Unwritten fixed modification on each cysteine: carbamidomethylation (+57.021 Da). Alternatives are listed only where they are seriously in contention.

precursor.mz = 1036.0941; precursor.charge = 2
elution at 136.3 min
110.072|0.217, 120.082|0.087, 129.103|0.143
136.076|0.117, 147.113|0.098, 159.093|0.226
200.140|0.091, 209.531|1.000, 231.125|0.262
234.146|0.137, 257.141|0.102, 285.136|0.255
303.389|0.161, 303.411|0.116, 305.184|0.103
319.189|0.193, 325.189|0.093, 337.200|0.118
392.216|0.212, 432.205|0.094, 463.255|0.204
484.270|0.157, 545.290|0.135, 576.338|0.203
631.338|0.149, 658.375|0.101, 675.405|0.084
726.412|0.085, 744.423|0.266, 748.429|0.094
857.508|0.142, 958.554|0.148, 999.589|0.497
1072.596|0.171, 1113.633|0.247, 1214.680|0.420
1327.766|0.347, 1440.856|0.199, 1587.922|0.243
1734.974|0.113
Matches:
  AKHFFLLTNPLNVLASASK [99%]
Chemical formula: C97H155N25O25
Bond coverage: 15 of 18
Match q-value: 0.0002
Protein match: Sideroflexin-1-3 (Sfxn1-3, Q9VN13)
Protein positions: 23-41
Taxon: Drosophila melanogaster
Residues the ladder does not order: A1-K2, P10-N12
Fragment matches: 110.072 is imm(H) | 120.082 is imm(F) | 129.103 is y1-H2O | 147.113 is y1 | 200.140 is b2 | 234.146 is y2 | 257.141 is int(HF-CO) | 285.136 is int(HF) | 305.184 is y3 | 319.189 is b3-H2O | 325.189 is int(NPL) | 337.200 is b3 | 392.216 is y4 | 432.205 is int(HFF) | 463.255 is y5 | 484.270 is b4 | 545.290 is int(HFFL) | 576.338 is y6 | 631.338 is b5 | 658.375 is y7-NH3 | 675.405 is y7 | 726.412 is b6-H2O | 744.423 is b6 | 748.429 is b13++ | 857.508 is b7 | 958.554 is b8 | 999.589 is y10 | 1072.596 is b9 | 1113.633 is y11 | 1214.680 is y12 | 1327.766 is y13 | 1440.856 is y14 | 1587.922 is y15 | 1734.974 is y16

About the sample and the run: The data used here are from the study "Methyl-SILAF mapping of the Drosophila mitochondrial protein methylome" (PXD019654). Source organism: Drosophila melanogaster. The digest was prepared with trypsin. Fragmentation method: HCD.